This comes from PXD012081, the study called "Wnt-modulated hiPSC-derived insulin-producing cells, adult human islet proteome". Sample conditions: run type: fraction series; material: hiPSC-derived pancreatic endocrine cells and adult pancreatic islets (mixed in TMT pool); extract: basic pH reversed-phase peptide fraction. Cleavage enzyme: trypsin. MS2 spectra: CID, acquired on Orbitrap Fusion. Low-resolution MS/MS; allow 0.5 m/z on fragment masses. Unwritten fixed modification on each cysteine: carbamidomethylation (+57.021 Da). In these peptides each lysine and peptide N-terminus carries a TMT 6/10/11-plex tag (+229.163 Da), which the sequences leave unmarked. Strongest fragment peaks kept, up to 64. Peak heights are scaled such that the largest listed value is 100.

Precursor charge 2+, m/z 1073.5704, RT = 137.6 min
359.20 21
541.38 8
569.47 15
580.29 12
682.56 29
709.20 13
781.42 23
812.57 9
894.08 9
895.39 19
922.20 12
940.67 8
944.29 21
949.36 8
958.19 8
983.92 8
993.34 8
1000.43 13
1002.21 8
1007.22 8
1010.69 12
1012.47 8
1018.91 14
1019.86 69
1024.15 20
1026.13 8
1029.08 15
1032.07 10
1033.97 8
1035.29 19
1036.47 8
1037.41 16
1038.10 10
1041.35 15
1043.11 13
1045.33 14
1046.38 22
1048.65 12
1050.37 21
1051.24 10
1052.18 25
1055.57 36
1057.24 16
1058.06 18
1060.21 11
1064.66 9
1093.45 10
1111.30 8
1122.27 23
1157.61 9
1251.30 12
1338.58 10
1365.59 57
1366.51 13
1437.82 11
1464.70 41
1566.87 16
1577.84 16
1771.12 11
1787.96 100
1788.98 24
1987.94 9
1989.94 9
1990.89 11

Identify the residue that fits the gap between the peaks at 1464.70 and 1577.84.
The step is 113.14; leucine or isoleucine (L/I) has residue mass 113.08 and matches it.

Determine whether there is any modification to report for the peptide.
No, none to report.

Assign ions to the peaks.
1787.96 y16+; 1365.59 y12+; 1464.70 y13+; 682.56 b4+; 1788.98 y16+ isotope; 781.42 b5+; 359.20 b1+; 895.39 b6+; 1035.29 y9+; 1577.84 y14+; 1566.87 b12+; 569.47 b3+; 1366.51 y12+ isotope; 709.20 y6+; 580.29 y5+; 922.20 y8+; 1437.82 b11+; 1093.45 b8-H2O+; 1338.58 b10+; 1064.66 prec-H2O++; 1036.47 y9+ isotope; 541.38 a3+

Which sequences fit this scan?
EPLLVNESLNVENSGFR, probability 0.99

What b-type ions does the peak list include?
b1, b3, b4, b5, b6, b10, b11 and b12.

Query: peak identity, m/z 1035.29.
That's y9+ at m/z 1035.29, in other words the last 9 residues (LNVENSGFR), charge 1+.

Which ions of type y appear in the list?
y5, y6, y8, y9, y12, y13, y14 and y16.